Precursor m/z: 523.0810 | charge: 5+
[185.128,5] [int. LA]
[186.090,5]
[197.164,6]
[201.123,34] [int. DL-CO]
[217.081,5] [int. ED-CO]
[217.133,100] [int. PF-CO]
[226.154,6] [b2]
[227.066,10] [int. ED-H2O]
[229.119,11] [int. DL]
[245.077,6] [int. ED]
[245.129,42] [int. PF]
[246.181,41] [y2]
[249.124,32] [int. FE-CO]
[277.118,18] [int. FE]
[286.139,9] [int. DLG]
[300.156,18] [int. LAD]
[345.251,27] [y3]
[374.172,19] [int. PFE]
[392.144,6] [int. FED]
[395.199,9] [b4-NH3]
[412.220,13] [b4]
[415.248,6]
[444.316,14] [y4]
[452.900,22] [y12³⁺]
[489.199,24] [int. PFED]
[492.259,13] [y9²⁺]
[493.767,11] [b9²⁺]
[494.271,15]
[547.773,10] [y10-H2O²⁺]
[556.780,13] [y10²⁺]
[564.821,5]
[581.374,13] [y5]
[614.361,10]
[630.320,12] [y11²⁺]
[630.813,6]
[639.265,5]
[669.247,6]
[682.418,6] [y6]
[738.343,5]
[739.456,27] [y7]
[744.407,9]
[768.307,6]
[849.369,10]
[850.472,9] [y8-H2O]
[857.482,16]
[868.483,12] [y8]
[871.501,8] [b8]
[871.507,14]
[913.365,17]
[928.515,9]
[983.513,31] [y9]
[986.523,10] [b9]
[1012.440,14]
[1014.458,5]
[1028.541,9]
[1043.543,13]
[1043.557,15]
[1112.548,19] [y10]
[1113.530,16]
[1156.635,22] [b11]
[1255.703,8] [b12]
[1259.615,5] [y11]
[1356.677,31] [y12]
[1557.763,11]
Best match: KPADKFLADLGVPFEDEGTHVVVK 99%
Modified residues: none | Intensity explained: 76% | From protein: Thiamine thiazole synthase (thi4, U6EAH4) | Protein positions: 124-147 | Observed mass: 2610.369 Da | Residues whose order the peaks leave open: K1-P2, A3-D4, K5-A8, L10-G11, V23-K24

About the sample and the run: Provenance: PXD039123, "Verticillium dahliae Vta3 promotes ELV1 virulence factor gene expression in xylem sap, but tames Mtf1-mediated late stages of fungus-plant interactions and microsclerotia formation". In terms of species, the sample is from Verticillium dahliae JR2. Recorded for this sample: strain: JR2; material: mycelium; medium: potato dextrose medium; time: 5 days growth; extract: GFP-Trap pull-down eluate. For digestion, trypsin was used. Run on Q Exactive HF. Fragment peaks have been charge-reduced to 1+ wherever their charge could be determined.